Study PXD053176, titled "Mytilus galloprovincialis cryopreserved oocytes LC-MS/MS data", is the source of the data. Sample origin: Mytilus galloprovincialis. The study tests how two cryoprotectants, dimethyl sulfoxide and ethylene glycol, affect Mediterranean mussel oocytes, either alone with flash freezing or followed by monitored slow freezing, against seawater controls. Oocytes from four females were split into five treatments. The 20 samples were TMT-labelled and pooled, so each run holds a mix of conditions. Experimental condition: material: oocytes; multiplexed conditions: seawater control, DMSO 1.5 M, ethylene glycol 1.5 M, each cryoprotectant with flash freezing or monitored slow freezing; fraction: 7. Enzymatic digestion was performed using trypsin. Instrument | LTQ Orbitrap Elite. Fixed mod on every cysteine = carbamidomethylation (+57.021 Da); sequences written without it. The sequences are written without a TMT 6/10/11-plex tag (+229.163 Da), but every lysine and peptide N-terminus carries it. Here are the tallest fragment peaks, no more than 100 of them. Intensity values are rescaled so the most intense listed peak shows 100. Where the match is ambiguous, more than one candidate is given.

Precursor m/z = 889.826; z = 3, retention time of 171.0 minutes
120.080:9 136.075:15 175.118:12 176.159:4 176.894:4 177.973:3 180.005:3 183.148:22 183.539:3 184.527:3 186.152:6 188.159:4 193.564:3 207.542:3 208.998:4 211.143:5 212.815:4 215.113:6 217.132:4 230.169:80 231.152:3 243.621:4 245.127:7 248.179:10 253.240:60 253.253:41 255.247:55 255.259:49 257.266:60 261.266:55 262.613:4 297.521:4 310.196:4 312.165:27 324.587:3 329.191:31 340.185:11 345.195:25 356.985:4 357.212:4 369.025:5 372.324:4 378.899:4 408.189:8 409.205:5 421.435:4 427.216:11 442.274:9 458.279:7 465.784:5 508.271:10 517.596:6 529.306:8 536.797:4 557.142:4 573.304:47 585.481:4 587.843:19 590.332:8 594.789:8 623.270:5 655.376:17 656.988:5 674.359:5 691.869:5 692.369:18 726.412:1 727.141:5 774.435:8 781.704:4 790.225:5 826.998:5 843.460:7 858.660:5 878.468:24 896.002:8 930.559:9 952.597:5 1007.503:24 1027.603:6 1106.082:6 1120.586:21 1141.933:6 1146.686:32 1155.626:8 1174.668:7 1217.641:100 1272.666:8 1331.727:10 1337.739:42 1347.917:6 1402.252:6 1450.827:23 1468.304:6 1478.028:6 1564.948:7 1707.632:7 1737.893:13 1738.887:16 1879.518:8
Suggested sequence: DLDKPFYLPIESVYSIPGR
Confidence in the match: 0.99
PTMs: only the fixed ones | Monoisotopic mass: 2666.4725 Da | Backbone bonds with an ion: 16 of 18 | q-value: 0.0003 | Source protein: Elongation factor Tu, mitochondrial (MGAL_10B052720, A0A8B6EGY0) | Location: 247-265 | Taxon: Mytilus galloprovincialis | Order taken from the database: S12-V13, P17-G18
Peak annotations:
| m/z | ion |
|---|---|
| 120.08 | Imm-F |
| 136.08 | Imm-Y |
| 175.12 | y1 |
| 215.11 | y2-NH3 |
| 230.17 | tag ion |
| 312.17 | y3-NH3 |
| 329.19 | y3 |
| 340.19 | internal PIE |
| 345.20 | b1 |
| 408.19 | internal PFY |
| 427.22 | internal PIES |
| 442.27 | y4 |
| 458.28 | b2 |
| 465.78 | b4(2+) |
| 529.31 | y5 |
| 573.30 | b3 |
| 587.84 | b6(2+) |
| 674.36 | y6-H2O |
| 692.37 | y6 |
| 774.44 | b9(2+) |
| 878.47 | y8 |
| 930.56 | b4 |
| 1007.50 | y9 |
| 1027.60 | b5 |
| 1120.59 | y10 |
| 1146.69 | a6 |
| 1174.67 | b6 |
| 1217.64 | y11 |
| 1337.74 | b7 |
| 1450.83 | b8 |
| 1737.89 | y15 |
| 1738.89 | y15 M+1 |